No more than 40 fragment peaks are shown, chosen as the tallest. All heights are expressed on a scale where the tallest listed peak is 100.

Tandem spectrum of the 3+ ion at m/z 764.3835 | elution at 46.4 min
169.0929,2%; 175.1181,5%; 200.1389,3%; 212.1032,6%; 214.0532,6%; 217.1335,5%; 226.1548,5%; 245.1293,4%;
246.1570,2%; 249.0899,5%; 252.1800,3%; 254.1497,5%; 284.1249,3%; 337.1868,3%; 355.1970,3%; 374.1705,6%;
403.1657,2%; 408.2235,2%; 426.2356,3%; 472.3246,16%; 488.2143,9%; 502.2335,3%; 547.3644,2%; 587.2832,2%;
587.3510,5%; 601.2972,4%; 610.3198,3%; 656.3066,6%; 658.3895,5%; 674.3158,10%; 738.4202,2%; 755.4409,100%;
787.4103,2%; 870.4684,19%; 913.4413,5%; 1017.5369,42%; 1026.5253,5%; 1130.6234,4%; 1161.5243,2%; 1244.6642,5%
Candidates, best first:
#1 TM(ox)PGVTAPFENIFDPADLLAR | 99%
PTMs: oxidation on M2
Elemental formula: C103H159N25O32S
Mass error: -0.7 ppm
Matched intensity: 86%
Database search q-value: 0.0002
Protein: Chlorophyll a-b binding protein, chloroplastic (LOC112292747, A9SNV6)
Position in protein: 58-78
Stretches of unproven order: T1-M2, P3-G4, T6-A7, P8-E10
Annotated peaks: 175.1181: y(1) | 217.1335: internal PF-CO | 245.1293: internal PF | 246.1570: y(2) | 249.0899: b(2) | 254.1497: internal PGV | 284.1249: internal DPA | 355.1970: internal PGVT | 374.1705: internal PFE | 403.1657: b(4) | 426.2356: internal PGVTA | 472.3246: y(4) | 488.2143: internal PFEN | 502.2335: b(5) | 587.3510: y(5) | 601.2972: internal PFENI | 610.3198: b(7)-CH4SO | 656.3066: b(7)-H2O | 658.3895: y(6) | 674.3158: b(7) | 738.4202: y(7)-NH3 | 755.4409: y(7) | 870.4684: y(8) | 1017.5369: y(9) | 1130.6234: y(10) | 1161.5243: b(11) | 1244.6642: y(11)

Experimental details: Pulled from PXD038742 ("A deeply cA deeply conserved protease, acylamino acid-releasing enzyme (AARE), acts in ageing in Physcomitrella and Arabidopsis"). The digestion used trypsin. Instrument for these spectra: Q Exactive.